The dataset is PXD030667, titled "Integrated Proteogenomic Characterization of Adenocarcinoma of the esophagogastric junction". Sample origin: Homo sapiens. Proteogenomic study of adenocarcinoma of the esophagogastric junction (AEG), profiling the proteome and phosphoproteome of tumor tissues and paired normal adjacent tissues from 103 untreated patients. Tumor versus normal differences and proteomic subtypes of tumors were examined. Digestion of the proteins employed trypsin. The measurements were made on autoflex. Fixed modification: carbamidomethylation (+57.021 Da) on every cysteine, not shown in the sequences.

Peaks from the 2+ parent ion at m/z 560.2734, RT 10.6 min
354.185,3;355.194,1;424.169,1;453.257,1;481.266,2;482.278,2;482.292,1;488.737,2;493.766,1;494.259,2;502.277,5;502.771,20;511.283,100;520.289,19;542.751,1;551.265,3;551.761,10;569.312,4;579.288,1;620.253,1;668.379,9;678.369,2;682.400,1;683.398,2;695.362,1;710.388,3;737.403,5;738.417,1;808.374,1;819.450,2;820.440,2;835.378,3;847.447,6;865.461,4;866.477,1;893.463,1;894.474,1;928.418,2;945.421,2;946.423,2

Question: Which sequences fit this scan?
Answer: RQS(ph)VSGLHR - near certain

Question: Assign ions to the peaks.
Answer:
| m/z | ion |
|---|---|
| 482.278 | y4 |
| 569.312 | y5 |
| 668.379 | y6 |
| 835.378 | y7 |
| 808.374 | b7 |
| 945.421 | b8 |
| 737.403 | y7-H3PO4 |
| 865.461 | y8-H3PO4 |
| 354.185 | b3-H3PO4 |
| 453.257 | b4-H3PO4 |
| 620.253 | b5-H2O |
| 710.388 | b7-H3PO4 |
| 847.447 | b8-H3PO4 |
| 424.169 | a3 |
| 511.283 | p-H3PO4 2+ |
| 551.265 | p-H2O 2+ |
| 551.761 | p-NH3 2+ |
| 946.423 | b8 iso1 |